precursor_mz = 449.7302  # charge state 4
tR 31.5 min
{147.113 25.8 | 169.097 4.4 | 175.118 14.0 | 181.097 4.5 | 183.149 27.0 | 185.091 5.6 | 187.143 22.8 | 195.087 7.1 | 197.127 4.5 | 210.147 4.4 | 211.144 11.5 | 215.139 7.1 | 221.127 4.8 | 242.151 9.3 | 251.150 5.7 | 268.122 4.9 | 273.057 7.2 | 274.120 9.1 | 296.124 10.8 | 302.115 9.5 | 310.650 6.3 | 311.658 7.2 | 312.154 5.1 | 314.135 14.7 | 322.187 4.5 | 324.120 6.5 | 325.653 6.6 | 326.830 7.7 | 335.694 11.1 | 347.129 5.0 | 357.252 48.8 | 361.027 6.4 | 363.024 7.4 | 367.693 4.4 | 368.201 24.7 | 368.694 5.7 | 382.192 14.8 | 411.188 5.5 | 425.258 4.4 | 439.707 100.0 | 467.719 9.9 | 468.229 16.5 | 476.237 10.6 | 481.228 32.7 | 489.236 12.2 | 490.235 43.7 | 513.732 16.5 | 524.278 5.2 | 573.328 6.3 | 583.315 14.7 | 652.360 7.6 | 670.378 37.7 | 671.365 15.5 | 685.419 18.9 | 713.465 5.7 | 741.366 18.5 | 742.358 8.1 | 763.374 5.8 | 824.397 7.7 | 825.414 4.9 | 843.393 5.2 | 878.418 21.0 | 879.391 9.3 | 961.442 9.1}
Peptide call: HGDRSPIDTFPTDPIK
Confidence in the match: 0.99
Other candidates: none found
Modifications: none; Monoisotopic mass: 1794.8901 Da; Precursor error: +0.9 ppm; Matched intensity: 55%; Backbone bonds with an ion: 10 of 15; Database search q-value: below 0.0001; Protein: Prostatic acid phosphatase (ACP3, P15309); Protein positions: 44-59; Taxon: Homo sapiens
Assigned peaks: 147.113 y1, 183.149 int. PI-CO, 185.091 b5³⁺, 195.087 b2, 211.144 int. PI, 268.122 b5-H2O²⁺, 296.124 int. PTD-H2O, 314.135 int. PTD, 325.653 b6²⁺, 335.694 y6²⁺, 357.252 y3, 382.192 b7²⁺, 411.188 int. PTDP, 439.707 b8²⁺, 481.228 b9-H2O²⁺, 490.235 b9²⁺, 573.328 y5, 652.360 y6-H2O, 670.378 y6, 763.374 b7, 825.414 b15²⁺, 878.418 b8, 961.442 b9-H2O

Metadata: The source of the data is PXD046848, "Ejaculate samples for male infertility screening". The material is from Homo sapiens. Sample details: material: whole ejaculate; clinical group: healthy normozoospermic fertile. Enzyme: trypsin. The peptides were measured on Q Exactive HF.